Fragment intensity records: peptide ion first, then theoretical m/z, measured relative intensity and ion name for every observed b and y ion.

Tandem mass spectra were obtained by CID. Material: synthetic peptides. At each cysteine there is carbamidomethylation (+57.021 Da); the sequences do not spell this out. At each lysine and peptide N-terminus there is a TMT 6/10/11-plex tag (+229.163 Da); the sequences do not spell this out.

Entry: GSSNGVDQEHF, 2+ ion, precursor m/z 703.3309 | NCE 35
'303.145': 18 = y2
'374.224': 2 = b2
'432.188': 3 = y3
'461.256': 2 = b3
'560.246': 7 = y4
'575.299': 6 = b4
'620.791': 100 = b10 2+
'632.320': 9 = b5
'675.273': 8 = y5
'731.389': 21 = b6
'774.342': 1 = y6
'831.363': 3 = y7
'846.415': 61 = b7
'974.474': 21 = b8
'1103.517': 77 = b9

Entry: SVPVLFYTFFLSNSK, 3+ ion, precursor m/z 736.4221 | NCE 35
'317.202': 2 = b1
'332.695': 4 = y4 2+
'376.276': 100 = y1
'416.271': 7 = b2
'462.771': 9 = y6 2+
'463.308': 57 = y2
'513.323': 11 = b3
'536.305': 15 = y7 2+
'577.351': 59 = y3
'586.829': 11 = y8 2+
'612.392': 11 = b4
'664.383': 81 = y4
'668.361': 11 = y9 2+
'725.476': 35 = b5
'777.467': 26 = y5
'798.437': 7 = y11 2+
'847.971': 7 = y12 2+
'872.544': 22 = b6
'896.498': 4 = y13 2+
'924.535': 15 = y6
'1035.608': 17 = b7
'1071.604': 6 = y7
'1136.655': 11 = b8
'1172.651': 6 = y8
'1283.724': 7 = b9

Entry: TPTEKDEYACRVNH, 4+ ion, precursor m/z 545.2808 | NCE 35
'331.218': 3 = b1
'378.682': 1 = y6 2+
'460.214': 5 = y7 2+
'507.587': 3 = y10 3+
'508.313': 7 = b5 2+
'524.735': 5 = y8 2+
'525.289': 7 = y4
'529.318': 10 = b3
'565.827': 29 = b6 2+
'603.978': 9 = b11 3+
'616.635': 3 = y13 3+
'630.348': 35 = b7 2+
'637.001': 4 = b12 3+
'658.361': 2 = b4
'675.016': 100 = b13 3+
'685.320': 5 = y5
'711.879': 9 = b8 2+
'747.398': 3 = b9 2+
'756.357': 4 = y6
'919.420': 1 = y7

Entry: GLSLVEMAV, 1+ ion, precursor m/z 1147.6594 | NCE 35
'400.276': 12 = b2
'487.308': 32 = b3
'600.392': 58 = b4
'699.460': 65 = b5
'828.503': 100 = b6
'959.543': 55 = b7
'1030.580': 43 = b8

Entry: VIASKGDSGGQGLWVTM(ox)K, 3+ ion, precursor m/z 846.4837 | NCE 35
'329.239': 11 = b1
'376.276': 12 = y1
'442.323': 8 = b2
'479.328': 4 = b5 2+
'507.839': 3 = b6 2+
'513.360': 5 = b3
'523.311': 3 = y2
'565.353': 100 = b7 2+
'600.392': 2 = b4
'608.869': 5 = b8 2+
'624.359': 20 = y3
'637.379': 7 = b9 2+
'665.890': 7 = b10 2+
'704.876': 1 = y11 2+
'723.427': 13 = y4
'729.919': 34 = b11 2+
'758.430': 44 = b12 2+
'814.972': 79 = b13 2+
'908.012': 62 = b14 2+
'909.507': 20 = y5
'957.650': 54 = b5
'969.530': 1 = y14 2+
'1008.070': 16 = b16 2+
'1013.046': 5 = y15 2+
'1014.671': 2 = b6
'1022.591': 3 = y6
'1048.564': 10 = y16 2+
'1079.612': 9 = y7
'1081.588': 4 = b17 2+
'1105.106': 21 = y17 2+
'1129.698': 7 = b7
'1216.730': 1 = b8
'1264.692': 2 = y9
'1273.752': 1 = b9
'1321.714': 2 = y10
'1330.773': 2 = b10
'1408.746': 17 = y11
'1458.832': 2 = b11
'1580.794': 1 = y13
'1628.937': 3 = b13

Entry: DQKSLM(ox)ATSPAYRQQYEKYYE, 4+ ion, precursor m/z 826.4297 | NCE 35
'345.197': 22 = b1
'459.276': 11 = b4 2+
'515.818': 22 = b5 2+
'589.336': 11 = b6 2+
'831.445': 11 = y4
'933.965': 44 = y12 2+
'960.488': 11 = y5
'977.481': 33 = y13 2+
'986.841': 44 = y20 3+
'1028.005': 100 = y14 2+
'1063.523': 33 = y15 2+
'1137.041': 22 = y16 2+

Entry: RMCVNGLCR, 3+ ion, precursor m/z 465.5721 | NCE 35
'175.119': 16 = y1
'193.639': 7 = b1 2+
'259.160': 3 = b2 2+
'310.153': 1 = y5 2+
'335.150': 5 = y2
'339.175': 7 = b3 2+
'359.687': 17 = y6 2+
'386.271': 15 = b1
'388.709': 8 = b4 2+
'439.702': 21 = y7 2+
'445.731': 100 = b5 2+
'448.234': 43 = y3
'474.241': 21 = b6 2+
'505.255': 31 = y4
'517.312': 17 = b2
'530.783': 28 = b7 2+
'610.799': 53 = b8 2+
'619.298': 29 = y5
'677.342': 9 = b3
'718.366': 5 = y6
'776.411': 4 = b4

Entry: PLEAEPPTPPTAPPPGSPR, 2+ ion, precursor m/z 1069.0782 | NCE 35
'416.225': 1 = y4
'440.307': 5 = b2
'513.278': 2 = y5
'569.350': 24 = b3
'610.331': 3 = y6
'640.387': 23 = b4
'684.867': 8 = y14 2+
'707.383': 31 = y7
'769.429': 94 = b5
'778.421': 5 = y8
'866.482': 8 = b6
'879.468': 2 = y9
'963.535': 2 = b7
'976.521': 3 = y10
'1073.574': 6 = y11
'1174.621': 5 = y12
'1271.674': 9 = y13
'1359.736': 2 = b11
'1368.727': 100 = y14
'1430.773': 13 = b12
'1497.770': 6 = y15
'1527.826': 1 = b13
'1568.807': 9 = y16
'1697.849': 2 = y17
'1963.037': 1 = b18